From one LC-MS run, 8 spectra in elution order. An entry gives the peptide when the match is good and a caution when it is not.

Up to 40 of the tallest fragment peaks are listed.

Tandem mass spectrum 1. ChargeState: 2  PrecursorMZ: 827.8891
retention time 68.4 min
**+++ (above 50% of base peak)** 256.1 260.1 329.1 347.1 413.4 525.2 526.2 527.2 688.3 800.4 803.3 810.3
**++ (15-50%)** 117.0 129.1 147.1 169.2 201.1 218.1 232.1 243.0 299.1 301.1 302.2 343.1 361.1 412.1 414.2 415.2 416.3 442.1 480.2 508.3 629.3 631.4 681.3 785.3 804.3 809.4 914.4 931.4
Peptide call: VC(+57.02)SIYTQN(+0.98)GENGLAK
Confidence: secure
Competing matches: none found
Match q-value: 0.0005 | Source protein: Ribosomal biogenesis protein LAS1L (Las1l, A2BE28) | Protein positions: 487-501
Ions assigned: 147.1: y1 +K; 218.1: y2 +A; 631.4: y6; 688.3: y7 +G; 803.3: y8 +N(+0.98); 931.4: y9 +Q; 260.1: b2 +VC(+57.02); 347.1: b3 +S; 129.1: y1-H2O; 914.4: y9-NH3; 243.0: b2-NH3; 329.1: b3-H2O; 442.1: b4-H2O; 232.1: a2; 804.3: y8 iso1

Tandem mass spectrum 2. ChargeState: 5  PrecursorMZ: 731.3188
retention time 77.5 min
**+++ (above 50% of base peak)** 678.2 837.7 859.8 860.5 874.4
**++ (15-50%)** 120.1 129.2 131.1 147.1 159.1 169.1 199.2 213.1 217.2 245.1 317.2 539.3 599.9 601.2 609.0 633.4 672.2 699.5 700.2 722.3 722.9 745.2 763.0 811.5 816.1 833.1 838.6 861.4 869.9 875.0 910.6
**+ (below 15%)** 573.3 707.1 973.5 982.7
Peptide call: no reliable match

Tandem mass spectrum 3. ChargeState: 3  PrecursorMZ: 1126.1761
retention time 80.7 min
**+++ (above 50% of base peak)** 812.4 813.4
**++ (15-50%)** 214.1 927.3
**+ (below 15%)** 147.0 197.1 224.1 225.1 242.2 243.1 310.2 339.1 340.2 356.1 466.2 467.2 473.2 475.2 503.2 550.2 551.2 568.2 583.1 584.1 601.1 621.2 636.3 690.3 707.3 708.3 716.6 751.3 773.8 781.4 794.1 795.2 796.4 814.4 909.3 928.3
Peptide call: QLNQTASAPNHTADN(+0.98)GVGAEEETLDPNQYYK
Confidence: uncertain
Competing matches: QLNQTASAPNHTADNGVGAEEETLDPN(+0.98)QYYK [outside chance]; QLNQTASAPN(+0.98)HTADNGVGAEEETLDPNQYYK [outside chance]
The doubt is over which residue is modified.
Source protein: Lysine--tRNA ligase (Kars1, Q99MN1) | Protein positions: 46-76
Ions assigned (first sequence): 147.0: y1 +K; 310.2: y2 +Y; 473.2: y3 +Y; 601.1: y4 +Q; 812.4: y6 +PN; 927.3: y7 +D; 636.3: y10++ +ETL; 242.2: b2 +QL; 356.1: b3 +N; 224.1: b2-H2O; 225.1: b2-NH3; 339.1: b3-NH3; 466.2: b4-H2O; 467.2: b4-NH3; 568.2: b5-NH3; 773.8: b15-H2O++; 214.1: a2; 813.4: y6 iso1; 928.3: y7 iso1

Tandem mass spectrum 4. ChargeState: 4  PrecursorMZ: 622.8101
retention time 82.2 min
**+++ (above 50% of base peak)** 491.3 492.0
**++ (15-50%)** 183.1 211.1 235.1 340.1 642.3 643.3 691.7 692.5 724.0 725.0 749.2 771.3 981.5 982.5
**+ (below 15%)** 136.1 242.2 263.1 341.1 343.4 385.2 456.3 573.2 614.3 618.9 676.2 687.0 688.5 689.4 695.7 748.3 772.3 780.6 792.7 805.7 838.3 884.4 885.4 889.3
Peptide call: SC(+57.02)HNTLTNIAMRP(+15.99)GLEGYALPR picked at isotope +1
Confidence: uncertain
Competing matches: SC(+57.02)HNTLTNIAM(+15.99)RPGLEGYALPR picked at isotope +1 [outside chance]
The doubt is over which residue is modified.
Ions assigned (first sequence): 456.3: y4; 676.2: y6 +GY; 688.5: y12++; 724.0: y13++ +A; 780.6: y14++ +I; 136.1: immonium Y

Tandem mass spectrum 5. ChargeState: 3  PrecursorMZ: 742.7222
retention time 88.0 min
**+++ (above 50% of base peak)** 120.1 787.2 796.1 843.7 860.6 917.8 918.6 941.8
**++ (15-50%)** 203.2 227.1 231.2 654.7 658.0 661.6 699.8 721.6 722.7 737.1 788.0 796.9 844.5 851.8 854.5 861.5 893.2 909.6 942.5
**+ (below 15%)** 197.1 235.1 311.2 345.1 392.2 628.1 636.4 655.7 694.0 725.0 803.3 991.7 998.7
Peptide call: TENPVIMGLSSQN(+0.98)GQLRGPVK
Confidence: probable
Competing matches: TENPVIMGLSSQ(+0.98)NGQLRGPVK [outside chance]
The doubt is over which residue is modified.
Source protein: Probable ATP-dependent RNA helicase DDX6 (Ddx6, P54823) | Protein positions: 6-26
Ions assigned (first sequence): 854.5: y8; 721.6: y14++; 787.2: y15++ +M; 843.7: y16++ +I; 893.2: y17++ +V; 941.8: y18++ +P; 998.7: y19++ +N; 231.2: b2 +TE; 345.1: b3 +N; 942.5: b18++; 203.2: a2; 636.4: y12++ or b6-H2O; 737.1: precursor-H2O+++

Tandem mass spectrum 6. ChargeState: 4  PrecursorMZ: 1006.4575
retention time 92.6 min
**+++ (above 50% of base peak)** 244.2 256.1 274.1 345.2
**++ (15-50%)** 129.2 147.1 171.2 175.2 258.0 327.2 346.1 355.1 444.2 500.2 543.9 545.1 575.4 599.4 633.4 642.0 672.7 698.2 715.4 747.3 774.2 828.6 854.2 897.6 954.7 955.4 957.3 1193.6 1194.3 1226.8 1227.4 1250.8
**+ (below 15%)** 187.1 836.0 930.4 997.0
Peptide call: SSVAVTNGGVEHDLDQIDYIDSC(+57.02)TTEEEENDVKQPK picked at isotope +1
Confidence: probable
Competing matches: none found
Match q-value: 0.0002 | Source protein: DISP complex protein LRCH3 (Lrch3, Q8BVU0) | Protein positions: 359-394
Ions assigned: 147.1: y1 +K; 244.2: y2 +P; 187.1: y3++ +Q; 500.2: y4 +K; 599.4: y5 +V; 957.3: y8 +END; 543.9: y9++ +E; 854.2: y14++; 897.6: y15++ +S; 1193.6: y31+++; 1226.8: y32+++ +V; 175.2: b2 +SS; 274.1: b3 +V; 345.2: b4 +A; 444.2: b5 +V; 545.1: b6 +T; 355.1: y3-NH3; 256.1: b3-H2O; 327.2: b4-H2O

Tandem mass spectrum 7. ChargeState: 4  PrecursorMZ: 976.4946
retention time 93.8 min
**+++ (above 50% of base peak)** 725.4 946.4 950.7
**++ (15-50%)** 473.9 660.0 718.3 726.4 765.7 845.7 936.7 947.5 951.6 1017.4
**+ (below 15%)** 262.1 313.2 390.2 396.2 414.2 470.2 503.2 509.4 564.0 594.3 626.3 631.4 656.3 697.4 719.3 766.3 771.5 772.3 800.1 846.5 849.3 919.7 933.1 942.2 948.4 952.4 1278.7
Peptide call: RVEIQVPKPAEAPNC(+57.02)PLPSQTLENSEAPMSQLQSR picked at isotope +1
Confidence: probable
Competing matches: none found
Source protein: Septin-9 (Septin9, Q80UG5) | Protein positions: 188-222
Ions assigned: 262.1: y2 +SR; 390.2: y3 +Q; 503.2: y4 +L; 631.4: y5 +Q; 718.3: y6 +S; 849.3: y7 +M; 946.4: y8 +P; 473.9: y8++; 1017.4: y9 +A; 509.4: y9++; 626.3: b5; 725.4: b6 +V; 660.0: b12++; 845.7: b15++ +PNC(+57.02); 950.7: b17++ +PL; 919.7: b25+++; 470.2: a4; 697.4: a6; 719.3: y6 iso1; 726.4: b6 iso1; 947.5: y8 iso1

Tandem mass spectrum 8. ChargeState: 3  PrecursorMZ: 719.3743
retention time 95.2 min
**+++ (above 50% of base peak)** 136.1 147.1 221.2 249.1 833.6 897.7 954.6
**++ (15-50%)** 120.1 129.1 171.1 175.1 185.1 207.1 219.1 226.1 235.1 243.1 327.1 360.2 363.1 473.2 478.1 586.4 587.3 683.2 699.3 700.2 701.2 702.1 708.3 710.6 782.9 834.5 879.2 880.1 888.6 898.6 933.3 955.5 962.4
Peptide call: AYQPQTSSTNYNTLILNVK picked at isotope +1
Confidence: probable
Competing matches: none found
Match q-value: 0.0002 | Source protein: Laminin subunit alpha-1 (Lama1, P19137) | Protein positions: 2136-2154
Ions assigned: 147.1: y1 +K; 360.2: y3 +NV; 473.2: y4 +L; 586.4: y5 +I; 699.3: y6 +L; 235.1: b2 +AY; 363.1: b3 +Q; 129.1: y1-H2O; 207.1: a2; 136.1: immonium Y

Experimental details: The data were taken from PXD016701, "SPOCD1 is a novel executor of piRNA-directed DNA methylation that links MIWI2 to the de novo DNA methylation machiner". Species of origin: Mus musculus. Protease for the digest: trypsin. Mass spectrometer: Orbitrap Fusion Lumos. Fragmentation method: HCD. Low-resolution MS/MS; allow 0.5 m/z on fragment masses.